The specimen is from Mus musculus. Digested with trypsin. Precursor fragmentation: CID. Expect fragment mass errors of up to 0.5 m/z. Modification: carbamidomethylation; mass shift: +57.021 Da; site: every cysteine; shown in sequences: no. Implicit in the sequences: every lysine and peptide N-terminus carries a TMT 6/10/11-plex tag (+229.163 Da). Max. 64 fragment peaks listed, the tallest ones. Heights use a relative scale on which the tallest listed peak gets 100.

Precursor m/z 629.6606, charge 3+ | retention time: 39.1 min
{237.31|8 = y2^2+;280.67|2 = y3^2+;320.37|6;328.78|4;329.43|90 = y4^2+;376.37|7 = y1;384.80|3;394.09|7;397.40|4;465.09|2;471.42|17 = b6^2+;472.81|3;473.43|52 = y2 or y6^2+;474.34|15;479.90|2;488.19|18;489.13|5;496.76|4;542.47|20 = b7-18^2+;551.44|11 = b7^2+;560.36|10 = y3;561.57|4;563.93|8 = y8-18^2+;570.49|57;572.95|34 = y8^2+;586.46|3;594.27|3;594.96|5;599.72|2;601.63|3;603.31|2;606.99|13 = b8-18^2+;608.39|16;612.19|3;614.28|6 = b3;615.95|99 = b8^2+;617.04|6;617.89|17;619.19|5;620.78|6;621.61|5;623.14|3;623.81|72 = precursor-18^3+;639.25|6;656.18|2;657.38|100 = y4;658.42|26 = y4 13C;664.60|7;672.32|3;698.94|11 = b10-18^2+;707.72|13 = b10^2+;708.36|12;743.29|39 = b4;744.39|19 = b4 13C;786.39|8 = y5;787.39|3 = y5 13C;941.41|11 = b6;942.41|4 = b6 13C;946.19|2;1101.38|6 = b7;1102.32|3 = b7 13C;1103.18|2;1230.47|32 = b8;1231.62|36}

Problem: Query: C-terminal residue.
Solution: K, that is, lysine.

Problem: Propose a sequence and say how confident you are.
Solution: QQQEPTCEPSPK 99%

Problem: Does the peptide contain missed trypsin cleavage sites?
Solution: No missed cleavages.

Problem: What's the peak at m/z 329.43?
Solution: m/z 329.43 is assigned as y4^2+, that is, the last 4 residues (PSPK), charge 2+.

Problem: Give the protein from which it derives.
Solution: High mobility group protein HMGI-C (Hmga2, P52927), residues 35 to 46.